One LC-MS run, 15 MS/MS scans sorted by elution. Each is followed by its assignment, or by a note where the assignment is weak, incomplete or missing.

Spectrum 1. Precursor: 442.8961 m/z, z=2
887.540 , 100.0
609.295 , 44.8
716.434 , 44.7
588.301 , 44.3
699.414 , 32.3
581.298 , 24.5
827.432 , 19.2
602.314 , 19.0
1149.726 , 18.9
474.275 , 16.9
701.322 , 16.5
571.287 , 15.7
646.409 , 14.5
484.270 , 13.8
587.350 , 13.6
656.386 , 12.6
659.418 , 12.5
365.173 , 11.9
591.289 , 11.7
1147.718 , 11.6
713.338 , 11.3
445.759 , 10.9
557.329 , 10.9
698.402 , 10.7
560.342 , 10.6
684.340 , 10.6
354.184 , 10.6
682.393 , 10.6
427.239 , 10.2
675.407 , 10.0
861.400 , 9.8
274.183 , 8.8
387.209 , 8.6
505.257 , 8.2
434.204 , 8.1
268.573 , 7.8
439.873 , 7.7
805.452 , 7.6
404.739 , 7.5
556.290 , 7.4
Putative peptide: no reliable match

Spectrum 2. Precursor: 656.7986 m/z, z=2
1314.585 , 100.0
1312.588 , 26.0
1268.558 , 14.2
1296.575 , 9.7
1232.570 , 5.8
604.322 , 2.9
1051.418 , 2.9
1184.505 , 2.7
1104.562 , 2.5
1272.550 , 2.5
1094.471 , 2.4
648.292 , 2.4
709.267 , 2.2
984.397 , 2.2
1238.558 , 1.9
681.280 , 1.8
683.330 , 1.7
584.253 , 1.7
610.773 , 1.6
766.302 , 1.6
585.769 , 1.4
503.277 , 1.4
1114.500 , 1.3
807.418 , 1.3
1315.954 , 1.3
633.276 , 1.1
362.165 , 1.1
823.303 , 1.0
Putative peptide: no reliable match

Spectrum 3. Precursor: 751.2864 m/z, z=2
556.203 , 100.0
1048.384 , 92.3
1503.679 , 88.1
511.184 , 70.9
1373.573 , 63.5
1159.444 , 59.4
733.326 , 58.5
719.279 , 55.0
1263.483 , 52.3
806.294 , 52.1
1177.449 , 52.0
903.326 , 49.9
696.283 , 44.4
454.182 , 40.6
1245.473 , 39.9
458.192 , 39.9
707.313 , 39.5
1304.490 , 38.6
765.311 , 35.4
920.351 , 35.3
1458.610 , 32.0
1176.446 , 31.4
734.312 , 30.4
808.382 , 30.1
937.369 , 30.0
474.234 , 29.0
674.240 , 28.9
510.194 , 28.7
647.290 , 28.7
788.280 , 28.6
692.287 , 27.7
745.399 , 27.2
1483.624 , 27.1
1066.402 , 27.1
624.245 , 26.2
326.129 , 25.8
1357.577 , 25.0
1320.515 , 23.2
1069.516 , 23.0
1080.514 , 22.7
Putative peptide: YGYGDYSNQQSGY (prob. 0.98)
Chemical formula: C66H84N16O25 | Calculated monoisotopic mass: 1500.5794 Da | Precursor mass error: -14.0 ppm | Species: Homo sapiens | Residues whose order the peaks leave open: Y1-D5
Labelled peaks:
- 556.203: b5
- 1048.384: b9
- 1159.444: b10-NH3
- 719.279: b6
- 1263.483: b11
- 806.294: b7
- 903.326: b8-NH3
- 696.283: y6
- 454.182: y4
- 1245.473: b11-H2O
- 458.192: internal-SNQQ
- 765.311: y7-H2O
- 920.351: b8
- 1176.446: b10
- 788.280: b7-H2O
- 326.129: y3
- 1320.515: b12

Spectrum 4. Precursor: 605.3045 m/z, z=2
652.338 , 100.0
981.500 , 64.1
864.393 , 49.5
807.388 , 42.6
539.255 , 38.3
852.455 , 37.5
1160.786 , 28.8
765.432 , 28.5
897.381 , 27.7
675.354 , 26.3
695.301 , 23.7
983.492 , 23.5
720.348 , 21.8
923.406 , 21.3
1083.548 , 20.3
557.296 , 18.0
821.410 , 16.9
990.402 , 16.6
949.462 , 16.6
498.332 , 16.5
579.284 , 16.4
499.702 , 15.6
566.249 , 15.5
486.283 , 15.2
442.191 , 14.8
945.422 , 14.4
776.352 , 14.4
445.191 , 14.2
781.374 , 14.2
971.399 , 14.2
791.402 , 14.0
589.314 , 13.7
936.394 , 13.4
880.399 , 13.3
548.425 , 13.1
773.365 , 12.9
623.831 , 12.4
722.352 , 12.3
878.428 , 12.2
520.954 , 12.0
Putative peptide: VEESILSRNY (prob. 0.95)
Chemical formula: C52H84N14O19 | Calculated monoisotopic mass: 1208.6037 Da | Precursor mass error: -7.7 ppm | Species: Homo sapiens | Residues whose order the peaks leave open: V1-E2, S7-Y10
Labelled peaks:
- 652.338: y5
- 981.500: y8
- 539.255: y4
- 852.455: y7
- 445.191: b4

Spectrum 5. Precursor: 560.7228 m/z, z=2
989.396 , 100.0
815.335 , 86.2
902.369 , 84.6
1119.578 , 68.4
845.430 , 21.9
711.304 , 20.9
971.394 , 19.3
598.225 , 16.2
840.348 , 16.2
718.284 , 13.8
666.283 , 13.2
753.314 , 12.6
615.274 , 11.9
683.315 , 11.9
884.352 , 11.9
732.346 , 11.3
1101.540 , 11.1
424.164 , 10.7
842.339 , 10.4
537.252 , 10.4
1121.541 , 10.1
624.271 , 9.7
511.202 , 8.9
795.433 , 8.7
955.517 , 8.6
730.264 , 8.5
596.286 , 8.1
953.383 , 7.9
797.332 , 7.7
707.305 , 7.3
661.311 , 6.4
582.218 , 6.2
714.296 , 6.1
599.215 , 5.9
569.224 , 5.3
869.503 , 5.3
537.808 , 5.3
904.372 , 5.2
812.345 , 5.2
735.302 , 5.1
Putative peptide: MEYLSFCPM (prob. 0.80); GYGGGYGGQSSM (prob. 0.15)
Labelled peaks, assuming the first:
- 989.396: y8
- 971.394: b8
- 753.314: b6-H2O
- 424.164: b3
- 842.339: y7-H2O
- 537.252: b4
- 624.271: b5
- 953.383: b8-H2O

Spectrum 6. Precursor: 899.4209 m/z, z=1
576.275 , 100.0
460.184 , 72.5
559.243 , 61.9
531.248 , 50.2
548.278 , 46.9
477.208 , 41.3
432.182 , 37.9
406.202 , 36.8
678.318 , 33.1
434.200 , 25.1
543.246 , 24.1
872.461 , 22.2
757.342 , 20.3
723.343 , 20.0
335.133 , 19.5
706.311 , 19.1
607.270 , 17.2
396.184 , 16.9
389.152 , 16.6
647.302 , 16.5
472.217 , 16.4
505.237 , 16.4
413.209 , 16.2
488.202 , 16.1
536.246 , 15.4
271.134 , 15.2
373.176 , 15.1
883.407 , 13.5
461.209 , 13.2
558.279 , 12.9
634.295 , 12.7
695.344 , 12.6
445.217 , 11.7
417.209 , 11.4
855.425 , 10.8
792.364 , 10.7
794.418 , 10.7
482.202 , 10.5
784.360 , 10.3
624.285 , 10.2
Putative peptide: AAYGNVFSA (prob. 0.95)
Chemical formula: C41H58N10O13 | Calculated monoisotopic mass: 898.4185 Da | Precursor mass error: -5.4 ppm | Species: Homo sapiens | Residues whose order the peaks leave open: Y3-N5, S8-A9
Labelled peaks:
- 576.275: b6
- 460.184: b5-NH3
- 559.243: b6-NH3
- 548.278: a6
- 477.208: b5
- 434.200: internal-YGNV
- 757.342: y7
- 723.343: b7
- 335.133: internal-YGN
- 706.311: b7-NH3
- 558.279: b6-H2O
- 695.344: a7
- 792.364: b8-H2O

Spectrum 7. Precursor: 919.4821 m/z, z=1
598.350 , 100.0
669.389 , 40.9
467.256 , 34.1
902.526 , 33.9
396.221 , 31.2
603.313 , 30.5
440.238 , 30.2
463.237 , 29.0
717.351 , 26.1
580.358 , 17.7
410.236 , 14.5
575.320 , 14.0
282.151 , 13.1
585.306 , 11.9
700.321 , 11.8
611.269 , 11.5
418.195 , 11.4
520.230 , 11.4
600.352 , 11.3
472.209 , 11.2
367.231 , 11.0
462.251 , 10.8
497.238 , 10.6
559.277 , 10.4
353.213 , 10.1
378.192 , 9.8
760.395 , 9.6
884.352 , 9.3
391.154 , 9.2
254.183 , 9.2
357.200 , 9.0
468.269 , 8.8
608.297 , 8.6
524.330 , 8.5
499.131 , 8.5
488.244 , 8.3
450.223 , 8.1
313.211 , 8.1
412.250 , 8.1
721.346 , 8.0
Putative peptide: YSAPAINAI (prob. 0.90)
Chemical formula: C42H66N10O13 | Calculated monoisotopic mass: 918.4811 Da | Precursor mass error: -6.8 ppm | Species: Homo sapiens | Residues whose order the peaks leave open: Y1-S2, P4-I6, A8-I9
Labelled peaks:
- 598.350: y6
- 669.389: y7
- 467.256: internal-PAINA
- 396.221: internal-PAIN
- 603.313: b6
- 717.351: b7
- 575.320: a6
- 585.306: b6-H2O
- 700.321: b7-NH3
- 472.209: b5-H2O
- 353.213: internal-APAI
- 412.250: y4-H2O

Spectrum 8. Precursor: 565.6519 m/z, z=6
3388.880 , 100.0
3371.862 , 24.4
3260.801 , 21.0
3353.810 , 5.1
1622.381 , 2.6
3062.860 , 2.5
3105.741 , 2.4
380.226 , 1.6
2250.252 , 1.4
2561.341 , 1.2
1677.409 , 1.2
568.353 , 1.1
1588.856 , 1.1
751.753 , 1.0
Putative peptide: unassigned

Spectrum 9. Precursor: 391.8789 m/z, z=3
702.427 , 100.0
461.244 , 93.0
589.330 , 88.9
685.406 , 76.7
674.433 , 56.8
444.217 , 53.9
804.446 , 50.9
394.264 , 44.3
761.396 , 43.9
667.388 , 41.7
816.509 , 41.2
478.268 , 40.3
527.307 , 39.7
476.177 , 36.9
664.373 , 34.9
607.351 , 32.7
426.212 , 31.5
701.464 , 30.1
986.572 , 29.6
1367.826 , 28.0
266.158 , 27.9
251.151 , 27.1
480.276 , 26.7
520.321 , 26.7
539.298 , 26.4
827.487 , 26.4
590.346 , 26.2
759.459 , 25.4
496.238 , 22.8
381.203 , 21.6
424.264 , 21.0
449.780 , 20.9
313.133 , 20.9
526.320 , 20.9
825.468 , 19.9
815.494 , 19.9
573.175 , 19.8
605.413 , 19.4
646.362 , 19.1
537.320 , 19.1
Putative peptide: none found

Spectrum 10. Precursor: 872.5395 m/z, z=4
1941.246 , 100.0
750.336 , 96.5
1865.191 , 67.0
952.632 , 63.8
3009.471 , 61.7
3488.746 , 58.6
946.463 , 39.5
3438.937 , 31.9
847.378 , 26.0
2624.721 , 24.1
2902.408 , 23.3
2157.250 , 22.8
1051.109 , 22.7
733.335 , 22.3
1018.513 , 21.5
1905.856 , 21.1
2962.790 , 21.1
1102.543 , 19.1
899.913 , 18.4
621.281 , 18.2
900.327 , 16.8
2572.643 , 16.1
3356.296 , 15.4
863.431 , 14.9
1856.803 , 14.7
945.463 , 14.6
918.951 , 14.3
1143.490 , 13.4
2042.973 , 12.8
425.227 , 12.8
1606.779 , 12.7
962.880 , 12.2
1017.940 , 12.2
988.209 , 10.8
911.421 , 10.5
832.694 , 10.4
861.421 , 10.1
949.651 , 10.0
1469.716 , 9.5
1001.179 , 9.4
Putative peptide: unidentified

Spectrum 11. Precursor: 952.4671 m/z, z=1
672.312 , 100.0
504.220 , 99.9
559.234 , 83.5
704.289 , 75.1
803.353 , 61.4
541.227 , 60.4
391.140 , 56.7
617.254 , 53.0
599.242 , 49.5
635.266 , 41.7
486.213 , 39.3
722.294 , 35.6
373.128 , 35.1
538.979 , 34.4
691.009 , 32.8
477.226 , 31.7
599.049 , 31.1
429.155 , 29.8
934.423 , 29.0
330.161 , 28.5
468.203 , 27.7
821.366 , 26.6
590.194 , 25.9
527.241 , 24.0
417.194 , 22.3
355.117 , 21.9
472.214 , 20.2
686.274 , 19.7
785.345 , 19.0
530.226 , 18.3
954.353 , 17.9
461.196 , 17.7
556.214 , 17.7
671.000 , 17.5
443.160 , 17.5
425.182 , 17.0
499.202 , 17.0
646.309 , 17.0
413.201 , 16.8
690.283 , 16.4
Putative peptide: SSSEIMSVL (prob. 0.80); LSESSMSVL (prob. 0.05)
Labelled peaks, assuming the first:
- 504.220: b5
- 704.289: b7-H2O
- 803.353: b8-H2O
- 391.140: b4
- 617.254: b6-H2O
- 635.266: b6
- 486.213: b5-H2O
- 722.294: b7
- 373.128: b4-H2O
- 934.423: p-H2O
- 330.161: internal-SEI
- 821.366: b8
- 417.194: internal-SSEI
- 461.196: internal-SEIM

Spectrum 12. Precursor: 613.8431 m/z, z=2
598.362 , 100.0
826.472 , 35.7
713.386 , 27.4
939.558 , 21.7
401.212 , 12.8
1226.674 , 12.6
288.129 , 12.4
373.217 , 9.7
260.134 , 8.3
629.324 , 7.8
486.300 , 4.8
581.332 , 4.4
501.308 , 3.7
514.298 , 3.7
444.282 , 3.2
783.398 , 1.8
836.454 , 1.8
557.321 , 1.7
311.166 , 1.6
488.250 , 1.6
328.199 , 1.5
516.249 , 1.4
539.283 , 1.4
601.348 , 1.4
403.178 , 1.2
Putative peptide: unassigned

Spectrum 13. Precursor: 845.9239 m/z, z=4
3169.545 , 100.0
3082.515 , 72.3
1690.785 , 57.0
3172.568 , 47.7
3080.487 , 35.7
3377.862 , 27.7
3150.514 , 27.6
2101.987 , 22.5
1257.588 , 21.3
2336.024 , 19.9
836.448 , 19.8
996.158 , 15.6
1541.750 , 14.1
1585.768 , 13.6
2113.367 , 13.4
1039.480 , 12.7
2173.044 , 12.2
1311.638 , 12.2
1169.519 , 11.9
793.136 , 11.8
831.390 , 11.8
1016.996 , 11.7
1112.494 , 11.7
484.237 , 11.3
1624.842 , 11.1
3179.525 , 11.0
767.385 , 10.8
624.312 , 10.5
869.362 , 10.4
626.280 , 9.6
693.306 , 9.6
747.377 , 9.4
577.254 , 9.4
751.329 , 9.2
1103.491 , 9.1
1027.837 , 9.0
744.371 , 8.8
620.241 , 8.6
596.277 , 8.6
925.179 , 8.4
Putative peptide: unassigned

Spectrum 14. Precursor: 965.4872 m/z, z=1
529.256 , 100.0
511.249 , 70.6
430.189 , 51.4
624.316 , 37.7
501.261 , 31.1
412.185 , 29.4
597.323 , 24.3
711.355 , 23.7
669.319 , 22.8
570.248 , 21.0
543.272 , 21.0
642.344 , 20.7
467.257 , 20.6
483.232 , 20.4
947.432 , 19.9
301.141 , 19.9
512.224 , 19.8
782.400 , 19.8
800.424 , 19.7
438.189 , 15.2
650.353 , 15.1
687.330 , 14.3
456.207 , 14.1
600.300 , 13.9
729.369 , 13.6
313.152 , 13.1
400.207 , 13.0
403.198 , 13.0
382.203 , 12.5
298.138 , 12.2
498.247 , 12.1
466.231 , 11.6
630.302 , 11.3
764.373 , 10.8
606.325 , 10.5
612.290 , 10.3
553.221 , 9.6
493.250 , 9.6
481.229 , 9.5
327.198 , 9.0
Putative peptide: ESVNVLSAF (prob. 0.98)
Chemical formula: C43H68N10O15 | Calculated monoisotopic mass: 964.4866 Da | Precursor mass error: -6.9 ppm | Species: Homo sapiens | Residues whose order the peaks leave open: E1-V3
Labelled peaks:
- 529.256: b5
- 511.249: b5-H2O
- 430.189: b4
- 624.316: b6-H2O
- 501.261: a5
- 412.185: b4-H2O
- 711.355: b7-H2O
- 642.344: b6
- 512.224: b5-NH3
- 782.400: b8-H2O
- 800.424: b8
- 650.353: y6
- 729.369: b7
- 327.198: internal-NVL

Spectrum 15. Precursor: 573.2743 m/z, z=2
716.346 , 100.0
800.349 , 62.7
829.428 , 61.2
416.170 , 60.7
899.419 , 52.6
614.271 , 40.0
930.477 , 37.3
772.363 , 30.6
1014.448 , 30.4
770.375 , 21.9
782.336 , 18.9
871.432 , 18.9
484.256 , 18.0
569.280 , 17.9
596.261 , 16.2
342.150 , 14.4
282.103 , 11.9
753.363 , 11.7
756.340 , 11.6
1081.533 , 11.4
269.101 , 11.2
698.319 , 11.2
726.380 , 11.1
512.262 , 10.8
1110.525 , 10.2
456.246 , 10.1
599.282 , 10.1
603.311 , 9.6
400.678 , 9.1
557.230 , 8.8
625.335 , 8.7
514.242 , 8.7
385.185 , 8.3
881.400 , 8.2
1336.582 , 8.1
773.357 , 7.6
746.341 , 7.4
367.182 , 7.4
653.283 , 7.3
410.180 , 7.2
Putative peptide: MHFPTWVDL (prob. 0.95)
Chemical formula: C55H76N12O13S | Calculated monoisotopic mass: 1144.5376 Da | Precursor mass error: -3.1 ppm | Species: Homo sapiens | Residues whose order the peaks leave open: M1-H2, P4-T5
Labelled peaks:
- 800.349: b6
- 416.170: b3
- 899.419: b7
- 614.271: b5
- 772.363: a6
- 1014.448: b8
- 782.336: b6-H2O
- 871.432: a7
- 484.256: internal-PTWV
- 596.261: b5-H2O
- 269.101: b2
- 599.282: internal-PTWVD
- 400.678: b6++
- 385.185: internal-PTW
- 881.400: b7-H2O
- 773.357: a6 isotope

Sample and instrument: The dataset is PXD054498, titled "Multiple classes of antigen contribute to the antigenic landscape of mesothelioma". The sample was prepared from Homo sapiens. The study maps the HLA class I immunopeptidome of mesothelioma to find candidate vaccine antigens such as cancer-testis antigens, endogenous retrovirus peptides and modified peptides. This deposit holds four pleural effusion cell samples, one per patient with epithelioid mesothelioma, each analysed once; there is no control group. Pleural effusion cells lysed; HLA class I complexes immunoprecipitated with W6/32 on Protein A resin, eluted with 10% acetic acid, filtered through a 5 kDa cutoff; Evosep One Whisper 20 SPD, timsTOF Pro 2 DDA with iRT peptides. Sample details: material: pleural effusion cells; clinical group: epithelioid malignant pleural mesothelioma; extract: HLA class I peptides (W6/32 immunoprecipitation). The experiment did not involve protease digestion of the sample. The data come from Bruker Daltonics timsTOF series.